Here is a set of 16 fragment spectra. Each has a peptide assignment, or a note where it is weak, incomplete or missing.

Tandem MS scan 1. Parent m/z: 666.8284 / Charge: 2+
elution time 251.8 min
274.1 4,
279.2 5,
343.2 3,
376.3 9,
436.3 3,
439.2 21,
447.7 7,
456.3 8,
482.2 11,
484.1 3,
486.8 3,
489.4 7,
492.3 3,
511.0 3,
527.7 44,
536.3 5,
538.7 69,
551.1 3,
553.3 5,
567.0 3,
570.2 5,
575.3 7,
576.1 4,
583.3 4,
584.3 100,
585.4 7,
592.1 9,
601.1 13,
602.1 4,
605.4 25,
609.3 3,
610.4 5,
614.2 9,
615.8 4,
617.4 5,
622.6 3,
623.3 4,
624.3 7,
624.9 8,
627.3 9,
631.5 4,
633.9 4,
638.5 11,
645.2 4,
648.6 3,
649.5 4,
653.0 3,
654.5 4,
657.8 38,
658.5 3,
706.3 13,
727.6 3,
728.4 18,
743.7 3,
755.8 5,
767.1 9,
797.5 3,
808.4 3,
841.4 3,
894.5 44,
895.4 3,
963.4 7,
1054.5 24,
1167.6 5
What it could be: {"(tmt)-DFLTGMC(cam)LF": 0.99}
Precursor error: -2.6 ppm | Source protein: Mannose-1-phosphate guanylyltransferase catalytic subunit beta (Gmppb, A6I329) | Measured neutral mass: 1331.642 Da | Stretches of unproven order: D1-F2
What each peak is:
279.2  y2
439.2  y3
492.3  b2
570.2  y4
605.4  b3
609.3  y5-18
627.3  y5
657.8  prec-18^2
706.3  b4
728.4  y6
841.4  y7
894.5  b6
895.4  b6 M+1
1054.5  b7
1167.6  b8

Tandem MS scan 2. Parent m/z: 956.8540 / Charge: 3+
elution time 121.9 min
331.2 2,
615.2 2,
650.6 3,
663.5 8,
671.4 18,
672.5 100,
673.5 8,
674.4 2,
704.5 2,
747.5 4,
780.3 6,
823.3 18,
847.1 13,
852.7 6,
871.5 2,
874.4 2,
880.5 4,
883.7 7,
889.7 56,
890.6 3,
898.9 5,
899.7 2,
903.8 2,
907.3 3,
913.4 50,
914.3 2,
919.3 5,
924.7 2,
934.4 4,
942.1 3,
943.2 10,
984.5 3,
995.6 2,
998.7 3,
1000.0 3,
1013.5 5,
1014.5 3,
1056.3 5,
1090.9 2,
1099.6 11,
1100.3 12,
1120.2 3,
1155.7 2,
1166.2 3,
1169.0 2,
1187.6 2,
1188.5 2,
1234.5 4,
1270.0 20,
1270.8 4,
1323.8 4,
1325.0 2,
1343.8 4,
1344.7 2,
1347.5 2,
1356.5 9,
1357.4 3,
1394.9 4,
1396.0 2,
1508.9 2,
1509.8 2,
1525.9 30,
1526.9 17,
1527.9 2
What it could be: {"(tmt)-TPQDAEK(tmt)DPSK(tmt)PEQVEAQAL": 0.99}
Precursor error: -2.9 ppm | Measured neutral mass: 2867.540 Da | Stretches of unproven order: T1-D4, A5-E6, K7-D8, P9-K11, P12-E13, V15-E16, A17-Q18
What each peak is:
671.4  b4 or y10^2
672.5  b8^2
823.3  b16^3
847.1  y19^3 or b17^3
871.5  b6
889.7  b18^3
913.4  b19^3
943.2  b11^2
984.5  y9
1056.3  b13^2
1099.6  y16^2
1120.2  b14^2
1234.5  b16^2
1270.0  y19^2 or b17^2
1323.8  y10-18
1343.8  b8
1344.7  b8 M+1
1525.9  y12
1526.9  y12 M+1

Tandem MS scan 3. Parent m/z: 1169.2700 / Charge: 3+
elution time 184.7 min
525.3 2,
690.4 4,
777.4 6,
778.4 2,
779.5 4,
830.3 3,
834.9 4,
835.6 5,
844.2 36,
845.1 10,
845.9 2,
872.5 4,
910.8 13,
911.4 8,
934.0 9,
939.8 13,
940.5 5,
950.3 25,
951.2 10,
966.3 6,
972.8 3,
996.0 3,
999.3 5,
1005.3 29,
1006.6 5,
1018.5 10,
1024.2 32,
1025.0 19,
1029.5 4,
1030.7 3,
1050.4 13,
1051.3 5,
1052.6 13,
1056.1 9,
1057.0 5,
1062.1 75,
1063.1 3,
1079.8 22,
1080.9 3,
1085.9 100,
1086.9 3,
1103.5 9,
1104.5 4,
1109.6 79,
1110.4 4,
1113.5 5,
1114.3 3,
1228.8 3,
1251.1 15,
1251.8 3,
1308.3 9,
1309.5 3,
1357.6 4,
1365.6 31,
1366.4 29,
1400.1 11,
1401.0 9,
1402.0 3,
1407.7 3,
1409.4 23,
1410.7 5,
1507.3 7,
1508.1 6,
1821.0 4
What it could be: {"(tmt)-ESGYLHIQATK(tmt)PDTVGC(cam)ALNDSPVGLAAY": 0.90}
Precursor error: -2.4 ppm | Source protein: Epoxide hydrolase 1 (Ephx1, P07687) | Measured neutral mass: 3504.788 Da | Stretches of unproven order: E1-L5, H6-I7, Q8-A9, T10-K11, P12-D13, T14-V15, G16-L19, N20-D21, P23-G25, L26-Y29
What each peak is:
690.4  y7
777.4  y8
778.4  y8 M+1
779.5  b5
844.2  b11^2
910.8  b21^3
939.8  b22^3
950.3  b13^2
1024.2  b25^3
1029.5  b7
1030.7  b7 M+1
1050.4  b15^2
1228.8  b9
1251.1  b19^2
1365.6  b21^2
1400.1  b22-18^2 or b22-17^2
1407.7  y14

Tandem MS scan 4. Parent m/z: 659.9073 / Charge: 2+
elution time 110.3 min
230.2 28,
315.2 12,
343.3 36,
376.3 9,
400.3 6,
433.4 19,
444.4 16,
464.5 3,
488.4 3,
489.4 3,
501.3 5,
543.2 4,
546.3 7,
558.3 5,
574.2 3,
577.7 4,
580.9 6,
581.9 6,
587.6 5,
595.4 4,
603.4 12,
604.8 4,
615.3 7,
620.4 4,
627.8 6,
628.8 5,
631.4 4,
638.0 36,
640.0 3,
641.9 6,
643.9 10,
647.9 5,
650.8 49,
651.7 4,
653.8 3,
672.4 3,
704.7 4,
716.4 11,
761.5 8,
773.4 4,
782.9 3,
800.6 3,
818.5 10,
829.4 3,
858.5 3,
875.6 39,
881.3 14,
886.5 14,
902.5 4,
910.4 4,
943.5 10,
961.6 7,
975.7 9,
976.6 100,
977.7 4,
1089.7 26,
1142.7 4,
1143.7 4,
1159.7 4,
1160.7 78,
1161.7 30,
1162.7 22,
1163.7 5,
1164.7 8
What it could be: {"(tmt)-ITGGGTGLGK(tmt)": 0.99}
Precursor error: -1.6 ppm | Source protein: 2,4-dienoyl-CoA reductase [(3E)-enoyl-CoA-producing], mitochondrial (Decr1, Q64591) | Measured neutral mass: 1317.800 Da | Stretches of unproven order: none
What each peak is:
315.2  a1
343.3  b1
376.3  y1
433.4  y2
444.4  b2
501.3  b3
546.3  y3
558.3  b4
603.4  y4
615.3  b5
650.8  prec-18^2
716.4  b6
761.5  y6
773.4  b7
818.5  y7
875.6  y8
886.5  b8
943.5  b9
976.6  y9
977.7  y9 M+1

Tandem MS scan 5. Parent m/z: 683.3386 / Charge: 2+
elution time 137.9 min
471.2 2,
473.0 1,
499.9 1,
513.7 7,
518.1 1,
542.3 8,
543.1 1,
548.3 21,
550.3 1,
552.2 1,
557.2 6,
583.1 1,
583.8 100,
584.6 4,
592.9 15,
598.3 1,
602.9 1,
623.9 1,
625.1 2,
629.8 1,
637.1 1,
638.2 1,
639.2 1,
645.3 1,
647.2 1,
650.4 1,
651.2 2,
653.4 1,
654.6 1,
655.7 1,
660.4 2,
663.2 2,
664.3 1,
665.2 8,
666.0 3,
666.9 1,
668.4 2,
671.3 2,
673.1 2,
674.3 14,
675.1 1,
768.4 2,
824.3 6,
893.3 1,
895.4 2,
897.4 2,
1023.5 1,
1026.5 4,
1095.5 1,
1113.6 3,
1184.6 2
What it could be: {"(tmt)-LGAAPEEESAY": 0.90}
Precursor error: -2.6 ppm | Source protein: NSFL1 cofactor p47 (Nsfl1c, O35987) | Measured neutral mass: 1364.663 Da | Stretches of unproven order: L1-A4, P5-E8, A10-Y11
What each peak is:
542.3  b4
543.1  b4 M+1
674.3  prec-18^2
824.3  y7
1026.5  b8
1113.6  b9

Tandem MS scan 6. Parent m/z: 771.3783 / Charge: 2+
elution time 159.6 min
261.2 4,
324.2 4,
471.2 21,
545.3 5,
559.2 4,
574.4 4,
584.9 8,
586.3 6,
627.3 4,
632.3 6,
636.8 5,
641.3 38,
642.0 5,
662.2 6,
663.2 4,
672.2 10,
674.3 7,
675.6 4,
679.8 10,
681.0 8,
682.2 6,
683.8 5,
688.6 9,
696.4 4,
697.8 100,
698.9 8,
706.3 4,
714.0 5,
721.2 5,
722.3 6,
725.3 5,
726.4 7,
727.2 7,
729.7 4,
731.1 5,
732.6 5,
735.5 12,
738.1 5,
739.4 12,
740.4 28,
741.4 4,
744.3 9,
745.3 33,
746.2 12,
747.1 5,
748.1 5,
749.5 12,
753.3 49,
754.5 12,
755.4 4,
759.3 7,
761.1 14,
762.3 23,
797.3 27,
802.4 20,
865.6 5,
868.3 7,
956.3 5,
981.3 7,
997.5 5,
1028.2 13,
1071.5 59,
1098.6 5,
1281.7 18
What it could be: {"(tmt)-EGEEAGPGDPLLE": 0.99}
Precursor error: -2.5 ppm | Source protein: Hsp90 co-chaperone Cdc37 (Cdc37, Q63692) | Measured neutral mass: 1540.742 Da | Stretches of unproven order: E1-E3, P7-G8, P10-L11, L12-E13
What each peak is:
261.2  y2
471.2  y4
545.3  b3
586.3  y5
674.3  b4
722.3  y7-18
740.4  y7
741.4  y7 M+1
745.3  b5
746.2  b5 M+1
762.3  prec-18^2
797.3  y8
802.4  b6
868.3  y9
956.3  b8
997.5  y10
1071.5  b9
1281.7  b11

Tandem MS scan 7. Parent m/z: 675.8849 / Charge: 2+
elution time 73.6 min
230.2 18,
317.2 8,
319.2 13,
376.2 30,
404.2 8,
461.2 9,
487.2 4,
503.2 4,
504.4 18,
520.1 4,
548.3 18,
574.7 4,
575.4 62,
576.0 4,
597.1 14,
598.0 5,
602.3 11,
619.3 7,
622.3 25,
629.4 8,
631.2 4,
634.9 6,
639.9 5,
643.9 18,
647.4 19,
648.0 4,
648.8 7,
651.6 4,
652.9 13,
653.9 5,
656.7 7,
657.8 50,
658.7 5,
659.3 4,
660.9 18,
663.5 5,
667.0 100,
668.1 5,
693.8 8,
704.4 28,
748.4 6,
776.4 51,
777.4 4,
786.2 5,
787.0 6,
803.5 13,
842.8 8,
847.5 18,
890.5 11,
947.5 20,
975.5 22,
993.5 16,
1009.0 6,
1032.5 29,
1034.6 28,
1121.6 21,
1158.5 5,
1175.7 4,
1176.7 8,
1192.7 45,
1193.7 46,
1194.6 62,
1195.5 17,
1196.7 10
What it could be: {"(tmt)-SSGSVEAQK(tmt)": 0.99}
Precursor error: -0.3 ppm | Source protein: Enolase-phosphatase E1 (Enoph1, Q5PPH0) | Measured neutral mass: 1349.755 Da | Stretches of unproven order: none
What each peak is:
317.2  b1
376.2  y1 or a2
404.2  b2
461.2  b3
487.2  y2-17
504.4  y2
548.3  b4
575.4  y3
619.3  a5
629.4  b5-18
647.4  b5
667.0  prec-18^2
704.4  y4
748.4  a6
776.4  b6
777.4  b6 M+1
803.5  y5
847.5  b7
890.5  y6
947.5  y7
975.5  b8
1034.6  y8

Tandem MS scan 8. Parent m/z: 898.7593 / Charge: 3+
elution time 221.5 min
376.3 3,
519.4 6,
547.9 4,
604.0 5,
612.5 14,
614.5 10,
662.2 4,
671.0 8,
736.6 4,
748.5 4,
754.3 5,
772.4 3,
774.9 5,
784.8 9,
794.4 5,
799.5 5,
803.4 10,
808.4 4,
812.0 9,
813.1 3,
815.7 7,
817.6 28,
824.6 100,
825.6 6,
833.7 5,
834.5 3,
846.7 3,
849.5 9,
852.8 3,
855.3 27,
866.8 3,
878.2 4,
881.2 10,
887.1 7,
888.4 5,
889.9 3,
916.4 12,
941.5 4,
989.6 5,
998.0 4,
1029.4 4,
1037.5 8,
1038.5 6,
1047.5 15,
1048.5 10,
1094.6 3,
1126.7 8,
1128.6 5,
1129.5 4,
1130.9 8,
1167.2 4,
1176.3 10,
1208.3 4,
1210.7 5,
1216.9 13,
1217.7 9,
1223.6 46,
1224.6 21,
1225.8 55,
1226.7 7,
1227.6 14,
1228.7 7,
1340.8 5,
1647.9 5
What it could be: {"(tmt)-YTNWNEGEPNNVGSGENC(cam)VVLL": 0.90}
Precursor error: -1.2 ppm | Measured neutral mass: 2693.256 Da | Stretches of unproven order: Y1-W4, N5-E6, P9-N11, G13-E16, N17-C18
What each peak is:
612.5  b8^2
774.9  b11^2
794.4  b4
824.6  b12^2
916.4  b15-18^2 or b15-17^2
989.6  b16^2
1029.4  y10-18
1037.5  b6
1038.5  b6 M+1
1047.5  y10
1048.5  y10 M+1
1094.6  b7
1126.7  b18^2
1128.6  y11-18
1129.5  y11-18 M+1
1167.2  b19-18^2
1176.3  b19^2
1223.6  b8
1224.6  b8 M+1
1225.8  b20^2
1647.9  b12

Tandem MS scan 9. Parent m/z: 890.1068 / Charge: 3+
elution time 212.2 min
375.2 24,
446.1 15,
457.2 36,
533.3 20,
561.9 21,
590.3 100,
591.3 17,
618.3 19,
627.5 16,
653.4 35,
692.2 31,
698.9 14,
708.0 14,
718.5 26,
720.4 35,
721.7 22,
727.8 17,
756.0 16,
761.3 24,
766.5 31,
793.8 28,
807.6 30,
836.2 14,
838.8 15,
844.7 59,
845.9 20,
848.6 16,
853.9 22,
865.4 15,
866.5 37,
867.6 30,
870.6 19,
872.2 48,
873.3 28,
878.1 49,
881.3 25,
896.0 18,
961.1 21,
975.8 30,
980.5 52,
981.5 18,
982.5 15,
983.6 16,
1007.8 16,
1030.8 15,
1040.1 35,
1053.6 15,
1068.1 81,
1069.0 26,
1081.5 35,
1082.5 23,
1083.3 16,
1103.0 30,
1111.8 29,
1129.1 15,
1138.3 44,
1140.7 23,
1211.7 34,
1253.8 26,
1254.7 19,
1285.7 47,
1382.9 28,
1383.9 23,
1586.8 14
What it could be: {"(tmt)-QVPVLDDGSLEGFTDFQGSAEAR with an M+1 precursor": 0.99}
Source protein: Tapasin-related protein (Tapbpl, A6ILT2) | Measured neutral mass: 2667.299 Da (M+1 peak) | Stretches of unproven order: Q1-V2, P3-V4, D6-G8, A22-R23
What each peak is:
375.2  y3
446.1  y4
457.2  b2
533.3  y5
590.3  y6
591.3  y6 M+1
627.5  b10^2
653.4  b4
692.2  b11^2
698.9  y13-18^2
708.0  y13^2
718.5  y7
720.4  b12^2
766.5  b5
793.8  b13^2
844.7  b14^2
865.4  y8
975.8  b16^2
980.5  y9
981.5  y9 M+1
1007.8  y19^2
1053.6  b8
1068.1  b18^2
1081.5  y10
1082.5  y10 M+1
1111.8  b19^2
1138.3  b20-18^2
1140.7  b9
1211.7  b21^2
1253.8  b10
1254.7  b10 M+1
1285.7  y12
1382.9  b11
1383.9  b11 M+1
1586.8  b13

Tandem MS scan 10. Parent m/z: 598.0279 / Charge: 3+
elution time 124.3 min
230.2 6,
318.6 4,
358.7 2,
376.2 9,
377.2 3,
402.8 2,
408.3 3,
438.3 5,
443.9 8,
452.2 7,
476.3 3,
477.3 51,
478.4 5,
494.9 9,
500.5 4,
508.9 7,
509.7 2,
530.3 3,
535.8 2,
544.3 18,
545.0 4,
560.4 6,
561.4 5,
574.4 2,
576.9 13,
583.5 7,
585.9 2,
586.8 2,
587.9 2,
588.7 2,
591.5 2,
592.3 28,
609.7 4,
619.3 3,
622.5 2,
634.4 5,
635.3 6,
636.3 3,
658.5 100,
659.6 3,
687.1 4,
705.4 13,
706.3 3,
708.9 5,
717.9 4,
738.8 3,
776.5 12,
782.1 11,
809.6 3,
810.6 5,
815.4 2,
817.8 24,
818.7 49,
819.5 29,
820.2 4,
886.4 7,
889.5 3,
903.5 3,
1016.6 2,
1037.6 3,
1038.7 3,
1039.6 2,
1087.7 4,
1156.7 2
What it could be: {"(tmt)-SYRPVAIALDTK(tmt)": 0.99}
Precursor error: -2.3 ppm | Source protein: Pyruvate kinase PKLR (Pklr, P12928) | Measured neutral mass: 1791.062 Da | Stretches of unproven order: S1-R3, V5-A6, L9-D10
What each peak is:
376.2  y1
377.2  y1 M+1
477.3  y2
478.4  y2 M+1
508.9  b7^2
530.3  y8^2
544.3  b8^2
619.3  b3-17
658.5  b10^2
705.4  y4
706.3  y4 M+1
708.9  b11^2
776.5  y5
886.4  b6-17
889.5  y6
903.5  b6
1016.6  b7
1087.7  b8
1156.7  y9

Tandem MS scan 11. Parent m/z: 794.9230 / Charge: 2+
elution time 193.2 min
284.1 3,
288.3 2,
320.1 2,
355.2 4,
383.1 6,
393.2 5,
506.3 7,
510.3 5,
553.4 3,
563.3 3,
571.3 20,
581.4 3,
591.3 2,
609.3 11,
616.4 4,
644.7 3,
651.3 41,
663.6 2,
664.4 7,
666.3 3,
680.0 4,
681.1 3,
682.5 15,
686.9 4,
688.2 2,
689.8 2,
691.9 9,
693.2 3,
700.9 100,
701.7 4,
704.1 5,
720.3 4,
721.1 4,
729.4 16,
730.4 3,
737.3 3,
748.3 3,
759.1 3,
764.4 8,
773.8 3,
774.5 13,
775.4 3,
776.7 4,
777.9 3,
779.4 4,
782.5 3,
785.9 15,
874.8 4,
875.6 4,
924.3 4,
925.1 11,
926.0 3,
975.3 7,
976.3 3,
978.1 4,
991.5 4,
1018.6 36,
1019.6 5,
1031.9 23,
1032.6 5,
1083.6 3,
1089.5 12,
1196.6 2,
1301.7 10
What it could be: {"(tmt)-YLGTQPEPDAVGL": 0.99}
Precursor error: -2.1 ppm | Source protein: Thiosulfate sulfurtransferase (Tst, P24329) | Measured neutral mass: 1587.831 Da | Stretches of unproven order: Q5-E7, P8-A10, V11-L13
What each peak is:
288.3  y3
393.2  b1
506.3  b2
553.4  y6-18
563.3  b3
571.3  y6
664.4  b4
764.4  a5
774.5  b5-18
779.4  y8-18
785.9  prec-18^2
1018.6  b7
1019.6  b7 M+1
1083.6  y11
1196.6  y12
1301.7  b10

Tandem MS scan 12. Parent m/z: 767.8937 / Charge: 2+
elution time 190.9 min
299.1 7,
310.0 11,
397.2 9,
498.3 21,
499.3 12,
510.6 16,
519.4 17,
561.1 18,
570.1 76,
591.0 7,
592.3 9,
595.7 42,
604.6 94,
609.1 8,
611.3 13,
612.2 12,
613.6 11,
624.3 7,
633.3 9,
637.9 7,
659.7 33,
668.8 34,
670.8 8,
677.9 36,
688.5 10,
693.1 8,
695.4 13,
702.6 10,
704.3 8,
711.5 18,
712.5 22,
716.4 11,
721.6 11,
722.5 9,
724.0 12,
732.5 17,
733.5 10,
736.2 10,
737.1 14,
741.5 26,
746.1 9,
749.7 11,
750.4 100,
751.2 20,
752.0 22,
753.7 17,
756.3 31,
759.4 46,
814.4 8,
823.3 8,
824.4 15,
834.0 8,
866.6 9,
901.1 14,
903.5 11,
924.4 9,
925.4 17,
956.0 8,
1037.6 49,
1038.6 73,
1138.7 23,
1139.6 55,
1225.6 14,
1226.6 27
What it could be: {"(tmt)-YSELTTLTSQY": 0.99}
Precursor error: -2.4 ppm | Measured neutral mass: 1533.773 Da | Stretches of unproven order: Y1-E3, L4-T5, Q10-Y11
What each peak is:
310.0  y2
397.2  y3
498.3  y4
609.1  b3
611.3  y5
695.4  y6-17
704.3  b4-18
712.5  y6
759.4  prec-18^2
823.3  b5
924.4  b6
1037.6  b7
1138.7  b8
1225.6  b9

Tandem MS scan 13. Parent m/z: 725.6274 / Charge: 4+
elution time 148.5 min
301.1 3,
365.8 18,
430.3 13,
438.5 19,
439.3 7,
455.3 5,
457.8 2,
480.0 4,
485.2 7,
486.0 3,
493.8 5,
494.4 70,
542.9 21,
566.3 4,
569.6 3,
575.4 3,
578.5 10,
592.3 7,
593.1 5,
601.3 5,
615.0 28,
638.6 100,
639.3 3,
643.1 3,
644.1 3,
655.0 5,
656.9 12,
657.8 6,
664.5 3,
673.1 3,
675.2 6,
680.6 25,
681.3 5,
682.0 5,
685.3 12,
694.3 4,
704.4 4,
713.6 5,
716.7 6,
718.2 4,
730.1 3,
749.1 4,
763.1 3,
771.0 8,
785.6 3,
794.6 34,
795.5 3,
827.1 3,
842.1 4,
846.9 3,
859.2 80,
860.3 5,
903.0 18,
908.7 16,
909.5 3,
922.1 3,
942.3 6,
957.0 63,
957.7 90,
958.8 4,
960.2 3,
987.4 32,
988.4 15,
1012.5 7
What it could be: {"(tmt)-AHYEEQPVEEVMPVLEEK(tmt)ER": 0.99}
Precursor error: -1.2 ppm | Source protein: Staphylococcal nuclease domain-containing protein 1 (Snd1, Q66X93) | Measured neutral mass: 2898.480 Da | Stretches of unproven order: A1-Y3, V8-E9, E10-V11, P13-R20
What each peak is:
365.8  b4^2
430.3  b5^2
494.4  b6^2
542.9  b7^2
601.3  b3
615.0  y8^2
638.6  y14^3
656.9  b9^2
680.6  y9^2
771.0  b11^2
794.6  y11^2
859.2  y12^2 or b5
908.7  y13^2
957.0  y14^2
987.4  b6
988.4  b6 M+1

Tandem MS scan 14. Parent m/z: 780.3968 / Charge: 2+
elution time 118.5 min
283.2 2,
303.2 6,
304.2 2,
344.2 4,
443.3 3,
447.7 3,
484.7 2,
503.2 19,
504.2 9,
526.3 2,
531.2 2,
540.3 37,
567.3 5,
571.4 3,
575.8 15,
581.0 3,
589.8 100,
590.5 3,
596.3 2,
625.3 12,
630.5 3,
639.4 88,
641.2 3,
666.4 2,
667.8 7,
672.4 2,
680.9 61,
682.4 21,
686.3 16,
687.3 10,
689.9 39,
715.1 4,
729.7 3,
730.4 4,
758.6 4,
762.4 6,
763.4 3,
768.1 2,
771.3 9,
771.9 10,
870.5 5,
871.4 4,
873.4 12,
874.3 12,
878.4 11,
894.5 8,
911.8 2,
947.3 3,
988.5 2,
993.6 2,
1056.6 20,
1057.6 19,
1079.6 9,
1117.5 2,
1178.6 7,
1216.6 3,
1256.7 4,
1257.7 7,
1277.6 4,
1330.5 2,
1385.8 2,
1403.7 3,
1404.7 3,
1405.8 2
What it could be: {"(tmt)-NVQDAIADAEQ(deam)R": 0.55, "(tmt)-NVQ(deam)DAIADAEQR": 0.30}
The doubt is over which residue is modified.
Source protein: Keratin, type II cytoskeletal 2 epidermal (KRT2, P35908) | Measured neutral mass: 1558.779 Da
What each peak is under the best match:
304.2  y2
344.2  b1
443.3  b2
504.2  y4
571.4  b3
672.4  y6-18
686.3  b4
771.3  prec-18^2
870.5  b6
1056.6  b8
1117.5  y10
1216.6  y11
1256.7  b10
1385.8  b11

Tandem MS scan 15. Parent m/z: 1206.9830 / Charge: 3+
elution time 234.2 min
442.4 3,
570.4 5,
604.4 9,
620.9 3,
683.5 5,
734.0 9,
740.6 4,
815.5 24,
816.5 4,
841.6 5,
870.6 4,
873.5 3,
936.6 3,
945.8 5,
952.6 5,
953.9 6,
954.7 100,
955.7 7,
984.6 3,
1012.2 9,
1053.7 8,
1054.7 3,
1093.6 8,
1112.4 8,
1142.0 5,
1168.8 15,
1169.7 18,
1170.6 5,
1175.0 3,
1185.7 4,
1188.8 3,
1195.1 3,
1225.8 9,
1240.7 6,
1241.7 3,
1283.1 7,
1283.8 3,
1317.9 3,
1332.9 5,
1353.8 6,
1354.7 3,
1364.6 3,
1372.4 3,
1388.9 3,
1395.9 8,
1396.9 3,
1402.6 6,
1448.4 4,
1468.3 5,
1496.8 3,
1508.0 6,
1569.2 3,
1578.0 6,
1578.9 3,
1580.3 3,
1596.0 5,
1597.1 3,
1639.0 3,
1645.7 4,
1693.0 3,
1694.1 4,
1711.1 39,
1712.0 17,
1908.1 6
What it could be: {"(tmt)-VIQLGTLVDNLTVDPATGDILAGC(cam)HPNPMK(tmt) with an M+1 precursor": 0.99}
Source protein: Serum paraoxonase/lactonase 3 (Pon3, Q68FP2) | Measured neutral mass: 3617.927 Da (M+1 peak) | Stretches of unproven order: V1-I2, D9-L11, P15-A16, G18-D19, G23-C24, P26-N27, P28-K30
What each peak is:
442.4  b2
570.4  b3
604.4  y3
620.9  y9^2
683.5  b4
734.0  y11^2
740.6  b5
815.5  y5
816.5  y5 M+1
841.6  b6
870.6  y14^2
936.6  b7-18
952.6  y6
954.7  b7 or y16^2
1012.2  y17^2
1053.7  b8
1054.7  b8 M+1
1168.8  b9 or y20^2
1169.7  y8
1170.6  y8 M+1
1240.7  y9
1241.7  y9 M+1
1332.9  y23^2
1353.8  y10
1354.7  y10 M+1
1395.9  b11
1396.9  b11 M+1
1402.6  b25^2
1468.3  y26^2
1496.8  b12
1508.0  b27^2
1578.0  b13-18
1596.0  b13
1597.1  b13 M+1
1639.0  y13
1693.0  b14-18
1694.1  b14-17
1711.1  b14
1712.0  b14 M+1
1908.1  y16

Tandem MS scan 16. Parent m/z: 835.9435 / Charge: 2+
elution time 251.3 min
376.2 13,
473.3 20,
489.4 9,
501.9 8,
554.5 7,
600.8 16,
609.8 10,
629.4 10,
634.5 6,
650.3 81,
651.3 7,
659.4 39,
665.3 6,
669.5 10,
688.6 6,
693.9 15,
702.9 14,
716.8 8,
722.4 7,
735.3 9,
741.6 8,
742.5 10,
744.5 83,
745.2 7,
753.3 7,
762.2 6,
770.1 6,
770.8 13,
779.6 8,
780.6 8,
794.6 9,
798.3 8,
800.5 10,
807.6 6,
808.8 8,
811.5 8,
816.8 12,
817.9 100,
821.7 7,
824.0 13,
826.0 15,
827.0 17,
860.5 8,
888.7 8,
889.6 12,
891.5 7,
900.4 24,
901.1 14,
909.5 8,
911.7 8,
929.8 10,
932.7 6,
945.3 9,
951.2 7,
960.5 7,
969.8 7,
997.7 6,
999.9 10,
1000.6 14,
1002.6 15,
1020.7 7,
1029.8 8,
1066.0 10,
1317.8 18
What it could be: {"(tmt)-QAAELFLDTVSTF": 0.90}
Precursor error: -2.5 ppm | Source protein: 26S proteasome non-ATPase regulatory subunit 6 (Psmd6, Q6PCT9) | Measured neutral mass: 1669.872 Da | Stretches of unproven order: Q1-E4, T9-V10, S11-F13
What each peak is:
554.5  y5
629.4  b4
669.5  y6
742.5  b5
827.0  prec-18^2
889.6  b6
911.7  y8-18
929.8  y8
1002.6  b7
1317.8  b10

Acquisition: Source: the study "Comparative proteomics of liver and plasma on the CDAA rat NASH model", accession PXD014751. The sample material stems from Rattus norvegicus. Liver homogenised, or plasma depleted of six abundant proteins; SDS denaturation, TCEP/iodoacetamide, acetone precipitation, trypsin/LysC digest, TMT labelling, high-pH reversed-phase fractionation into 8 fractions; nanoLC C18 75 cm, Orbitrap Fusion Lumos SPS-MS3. Sample conditions: strain: Han Wistar (RjHan:WI); time: 12 weeks on diet; diet: CDAA and CSAA animals mixed in one TMT plex. Proteolysis: trypsin. The mass spectrometer used was Orbitrap Fusion Lumos, with CID as the fragmentation method. Fragment tolerance: 0.5 m/z.